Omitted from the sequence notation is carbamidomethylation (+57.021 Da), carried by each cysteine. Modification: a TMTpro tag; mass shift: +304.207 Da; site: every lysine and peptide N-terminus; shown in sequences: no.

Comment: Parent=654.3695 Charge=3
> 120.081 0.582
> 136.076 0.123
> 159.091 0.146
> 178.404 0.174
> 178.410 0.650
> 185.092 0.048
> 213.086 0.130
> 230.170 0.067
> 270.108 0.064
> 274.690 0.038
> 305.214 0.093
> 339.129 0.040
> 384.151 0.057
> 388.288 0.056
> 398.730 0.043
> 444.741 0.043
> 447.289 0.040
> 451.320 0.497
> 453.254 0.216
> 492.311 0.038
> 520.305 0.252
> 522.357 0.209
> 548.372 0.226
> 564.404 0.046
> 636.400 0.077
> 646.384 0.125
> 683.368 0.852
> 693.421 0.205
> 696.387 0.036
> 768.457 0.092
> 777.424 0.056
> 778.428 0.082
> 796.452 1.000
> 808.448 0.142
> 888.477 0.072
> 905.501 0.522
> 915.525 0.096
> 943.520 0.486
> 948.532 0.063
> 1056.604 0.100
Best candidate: SGAYLFLPDGNAK
Reliability: 99%
PTMs: only the fixed ones
Formula: C78[13C]14H143N17[15N]4O25
Calculated mass: 1960.0915 Da
Mass error: -2.5 ppm
Intensity explained: 76%
Bond coverage: 10 of 12
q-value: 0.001
Protein: Alpha-mannosidase 2 (MAN2A1, Q16706)
Organism: Homo sapiens
Precursor neutral mass: 1960.087 Da
Order not shown by the fragments: S1-A3
Marked peaks: y1+ at 451.320, y2+ at 522.357, y3+ at 636.400, y4+ at 693.421, y5+ at 808.448, y6+ at 905.501, y6++ at 453.254, b3+ at 520.305, b4+ at 683.368, b5+ at 796.452, b6+ at 943.520, b7+ at 1056.604, y6-NH3+ at 888.477, y6-NH3++ at 444.741, a3+ at 492.311, a5+ at 768.457, a6+ at 915.525, internal-PD-CO at 185.092, internal-PD at 213.086, internal-PDG at 270.108, internal-PDGN at 384.151, F immonium at 120.081, Y immonium at 136.076, intact tag at 305.214

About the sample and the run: Organism: Homo sapiens. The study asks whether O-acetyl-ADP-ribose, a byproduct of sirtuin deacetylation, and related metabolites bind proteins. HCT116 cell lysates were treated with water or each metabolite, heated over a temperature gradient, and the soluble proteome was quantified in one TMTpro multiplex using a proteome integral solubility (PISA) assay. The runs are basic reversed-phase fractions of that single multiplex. Recorded for this sample: strain: HCT116; material: cell lysate; extract: soluble fraction after 48-58 °C heat gradient; multiplexed treatments: water control, O-acetyl-ADP-ribose, ADP-ribose, nicotinamide, NAD, AMP (1 mM each). Enzyme used for proteolysis: trypsin. Peptides were fragmented with HCD and the spectra were recorded on Orbitrap Fusion Lumos.